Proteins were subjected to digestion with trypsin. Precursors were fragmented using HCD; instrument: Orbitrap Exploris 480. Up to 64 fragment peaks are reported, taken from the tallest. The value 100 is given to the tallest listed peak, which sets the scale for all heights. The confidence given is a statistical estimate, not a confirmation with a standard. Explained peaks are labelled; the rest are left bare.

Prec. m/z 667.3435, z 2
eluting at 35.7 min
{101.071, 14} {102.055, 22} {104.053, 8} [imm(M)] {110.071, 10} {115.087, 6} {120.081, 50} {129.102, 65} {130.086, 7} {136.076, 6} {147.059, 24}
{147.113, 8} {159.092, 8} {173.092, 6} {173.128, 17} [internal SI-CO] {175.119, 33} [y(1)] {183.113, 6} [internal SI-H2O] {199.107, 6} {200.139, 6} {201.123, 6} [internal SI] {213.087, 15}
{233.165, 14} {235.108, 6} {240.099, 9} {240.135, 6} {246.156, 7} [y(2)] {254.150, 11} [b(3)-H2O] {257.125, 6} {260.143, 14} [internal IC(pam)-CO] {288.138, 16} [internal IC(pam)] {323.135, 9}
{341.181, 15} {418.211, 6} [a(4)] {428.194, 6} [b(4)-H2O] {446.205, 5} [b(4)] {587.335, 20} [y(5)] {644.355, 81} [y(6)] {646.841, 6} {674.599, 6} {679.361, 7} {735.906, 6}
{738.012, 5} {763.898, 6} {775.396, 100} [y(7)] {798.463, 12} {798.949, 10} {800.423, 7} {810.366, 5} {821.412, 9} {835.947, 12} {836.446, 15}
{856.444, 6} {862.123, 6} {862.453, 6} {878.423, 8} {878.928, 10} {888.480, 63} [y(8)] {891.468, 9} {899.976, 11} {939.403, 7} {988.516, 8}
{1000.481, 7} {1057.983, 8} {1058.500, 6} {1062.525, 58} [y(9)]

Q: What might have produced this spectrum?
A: ASIC(pam)LMGPLMAR [fairly confident, 90%]